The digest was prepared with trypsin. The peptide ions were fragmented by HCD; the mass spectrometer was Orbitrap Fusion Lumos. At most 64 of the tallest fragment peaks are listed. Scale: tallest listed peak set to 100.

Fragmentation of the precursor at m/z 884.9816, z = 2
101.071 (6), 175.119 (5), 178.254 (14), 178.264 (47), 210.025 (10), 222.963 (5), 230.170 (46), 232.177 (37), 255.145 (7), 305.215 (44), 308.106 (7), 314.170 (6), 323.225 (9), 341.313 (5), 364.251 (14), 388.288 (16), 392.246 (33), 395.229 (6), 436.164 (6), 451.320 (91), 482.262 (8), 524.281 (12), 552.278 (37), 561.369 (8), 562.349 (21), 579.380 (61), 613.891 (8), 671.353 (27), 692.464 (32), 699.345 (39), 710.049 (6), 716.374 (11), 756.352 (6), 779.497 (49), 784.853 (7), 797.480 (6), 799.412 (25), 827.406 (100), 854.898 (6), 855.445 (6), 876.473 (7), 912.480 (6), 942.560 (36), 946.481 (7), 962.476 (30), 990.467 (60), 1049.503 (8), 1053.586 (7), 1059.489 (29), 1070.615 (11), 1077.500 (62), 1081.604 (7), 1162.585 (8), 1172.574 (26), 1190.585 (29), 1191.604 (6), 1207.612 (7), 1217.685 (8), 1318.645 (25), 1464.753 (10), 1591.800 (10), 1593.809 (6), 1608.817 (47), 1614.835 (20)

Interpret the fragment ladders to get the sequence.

Converting the precursor at m/z 884.9816 (2+) to neutral mass gives 1767.949 Da.

Here is the y series, read from the C-terminus and starting from water plus a proton (19.018):
y1 451.320: +432.302 = K(+304.21)
y2 579.380: +128.060 = Q
y3 692.464: +113.084 = L/I
y4 779.497: +87.033 = S
y5 942.560: +163.063 = Y
y6 1070.615: +128.055 = Q
y7 1217.685: +147.070 = F
Subtract the last y ion from the whole peptide (MH+): 551.27 = perhaps C(+57.02) + S, after taking off the terminal +304.21 (order unknown)

Stepping through the b ions from the N-terminus, beginning from a proton (1.007):
b1 392.246: +391.239 = S with the terminal +304.21
b2 552.278: +160.032 = C(+57.02)
b3 699.345: +147.067 = F
b4 827.406: +128.061 = Q
b5 990.467: +163.061 = Y
b6 1077.500: +87.033 = S
b7 1190.585: +113.085 = L/I
b8 1318.645: +128.060 = Q
From the last b ion to the whole peptide (MH+, less water): 432.30 = K(+304.21)

Record: peptide [TMTpro]-SC[Carbamidomethyl]FQYSIQK[TMTpro], matched; mass 1767.947 Da, calculated. These steps cannot tell L from I.

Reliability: 99%
Peak annotations: 101.071 is imm(Q), 305.215 is cleaved tag, 308.106 is internal C[Carbamidomethyl]F, 364.251 is a1, 392.246 is b1, 436.164 is internal C[Carbamidomethyl]FQ, 451.320 is y1, 524.281 is a2, 552.278 is b2, 561.369 is y2-18, 562.349 is y2-17, 579.380 is y2, 671.353 is a3, 692.464 is y3, 699.345 is b3, 779.497 is y4, 799.412 is a4, 827.406 is b4, 876.473 is prec-17^2+, 942.560 is y5, 962.476 is a5, 990.467 is b5, 1049.503 is a6, 1053.586 is y6-17, 1059.489 is b6-18, 1070.615 is y6, 1077.500 is b6, 1162.585 is a7, 1172.574 is b7-18, 1190.585 is b7, 1217.685 is y7, 1318.645 is b8